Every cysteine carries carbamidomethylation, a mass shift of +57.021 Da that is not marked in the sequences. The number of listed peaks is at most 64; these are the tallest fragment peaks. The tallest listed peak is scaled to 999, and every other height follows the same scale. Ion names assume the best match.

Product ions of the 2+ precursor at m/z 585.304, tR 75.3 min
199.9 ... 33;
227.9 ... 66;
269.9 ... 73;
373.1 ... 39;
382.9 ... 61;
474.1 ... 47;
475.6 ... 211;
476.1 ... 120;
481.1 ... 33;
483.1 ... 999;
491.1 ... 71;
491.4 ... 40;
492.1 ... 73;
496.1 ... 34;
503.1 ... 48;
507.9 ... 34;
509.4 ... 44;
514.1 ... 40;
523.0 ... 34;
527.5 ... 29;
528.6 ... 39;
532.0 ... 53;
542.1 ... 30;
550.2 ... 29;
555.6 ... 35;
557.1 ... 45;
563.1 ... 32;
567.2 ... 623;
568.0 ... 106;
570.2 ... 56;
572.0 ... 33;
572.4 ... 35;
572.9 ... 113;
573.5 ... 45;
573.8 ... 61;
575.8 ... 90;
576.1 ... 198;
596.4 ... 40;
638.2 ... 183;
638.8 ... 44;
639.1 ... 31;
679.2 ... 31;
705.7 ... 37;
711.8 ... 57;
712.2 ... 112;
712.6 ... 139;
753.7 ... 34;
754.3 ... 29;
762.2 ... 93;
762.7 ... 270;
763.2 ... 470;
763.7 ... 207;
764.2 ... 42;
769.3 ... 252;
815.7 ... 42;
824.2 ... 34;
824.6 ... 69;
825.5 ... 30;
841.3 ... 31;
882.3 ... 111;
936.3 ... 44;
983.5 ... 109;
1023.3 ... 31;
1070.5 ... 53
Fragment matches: b3-H2O (269.9) | a4 (373.1) | y4-NH3 (474.1) | y8-H2O²⁺ (483.1) | y4 (491.1) | b5-H2O (514.1) | prec-H2O²⁺ (576.1) | y5 (638.2) | b6 (679.2) | y6 (769.3) | y7 (882.3) | y8 (983.5) | y9 (1070.5)
Suggested sequence: VSTLMFWASK
Chance of being right: 99%
Modifications: none | Monoisotopic mass: 1168.5951 Da | Matched intensity: 35% | Cleavages seen: 6 of 9 | From protein: Glycosyltransferase (ELI03_02170, A0A4Q8XV28) | Precursor neutral mass: 1168.593 Da | Residues whose order the peaks leave open: W7-K10

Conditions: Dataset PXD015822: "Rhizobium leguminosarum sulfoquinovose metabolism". Sample from Rhizobium cf. leguminosarum. Experimental condition: material: whole cell lysate; treatment: sulfoquinovose. The protease here was trypsin. Fragmentation was carried out by CID, with LTQ Orbitrap Elite as the instrument. Fragments were measured at unit resolution, so match them within 0.5 m/z.